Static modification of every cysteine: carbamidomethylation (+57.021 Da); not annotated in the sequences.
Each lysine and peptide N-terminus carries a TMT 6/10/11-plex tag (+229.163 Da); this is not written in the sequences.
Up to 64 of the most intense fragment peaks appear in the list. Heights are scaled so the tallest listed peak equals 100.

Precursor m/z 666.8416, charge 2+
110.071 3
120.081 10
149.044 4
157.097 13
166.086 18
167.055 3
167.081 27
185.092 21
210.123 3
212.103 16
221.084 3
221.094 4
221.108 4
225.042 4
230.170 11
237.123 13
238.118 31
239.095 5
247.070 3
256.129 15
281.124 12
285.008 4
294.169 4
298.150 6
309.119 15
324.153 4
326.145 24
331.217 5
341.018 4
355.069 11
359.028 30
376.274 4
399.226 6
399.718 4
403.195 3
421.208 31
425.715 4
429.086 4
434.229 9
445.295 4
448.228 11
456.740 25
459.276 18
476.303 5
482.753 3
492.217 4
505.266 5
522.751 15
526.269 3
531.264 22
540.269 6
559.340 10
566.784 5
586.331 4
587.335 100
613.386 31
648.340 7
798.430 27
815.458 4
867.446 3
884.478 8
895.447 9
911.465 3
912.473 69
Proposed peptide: TQQPNNPSAF - 0.99
Modifications: only the fixed ones
Formula: C55[13C]4H90N15[15N]O19
Intensity explained: 51%
Backbone bonds with an ion: 8 of 9
From protein: General secretion pathway protein GspE (DQK91_01705, A0A6P1ZLK9)
Position in protein: 2-11
Protein's organism: Oceanidesulfovibrio marinus
Order not shown by the fragments: P4-N5
Ions assigned:
110.071 3 ?
120.081 10 immonium F
149.044 4 ?
157.097 13 ?
166.086 18 y1
167.055 3 ?
167.081 27 ?
185.092 21 ?
210.123 3 ?
212.103 16 ?
221.084 3 ?
221.094 4 ?
221.108 4 ?
225.042 4 ?
230.170 11 whole tag
237.123 13 y2
238.118 31 internal-PSA-H2O
239.095 5 ?
247.070 3 ?
256.129 15 internal-PSA
281.124 12 ?
285.008 4 ?
294.169 4 ?
298.150 6 ?
309.119 15 ?
324.153 4 y3
326.145 24 internal-PNN
331.217 5 b1
341.018 4 ?
355.069 11 ?
359.028 30 ?
376.274 4 ?
399.226 6 ?
399.718 4 ?
403.195 3 y4-H2O
421.208 31 y4
425.715 4 ?
429.086 4 ?
434.229 9 ?
445.295 4 ?
448.228 11 ?
456.740 25 ?
459.276 18 b2
476.303 5 ?
482.753 3 ?
492.217 4 ?
505.266 5 ?
522.751 15 ?
526.269 3 ?
531.264 22 ?
540.269 6 ?
559.340 10 a3
566.784 5 ?
586.331 4 ?
587.335 100 b3
613.386 31 ?
648.340 7 ?
798.430 27 b5
815.458 4 ?
867.446 3 ?
884.478 8 a6
895.447 9 b6-NH3
911.465 3 ?
912.473 69 b6

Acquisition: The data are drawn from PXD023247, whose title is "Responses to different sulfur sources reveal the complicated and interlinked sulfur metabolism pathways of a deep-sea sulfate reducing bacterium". Species of origin: Oceanidesulfovibrio marinus. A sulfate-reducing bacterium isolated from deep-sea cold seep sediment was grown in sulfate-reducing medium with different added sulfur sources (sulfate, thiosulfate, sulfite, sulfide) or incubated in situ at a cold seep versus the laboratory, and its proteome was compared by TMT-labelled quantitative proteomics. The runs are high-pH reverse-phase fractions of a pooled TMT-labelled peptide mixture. Conditions of this sample: run type: fraction series; strain: CS1; material: cells. Proteins were proteolysed with trypsin. Which instrument and fragmentation? Q Exactive Plus and HCD.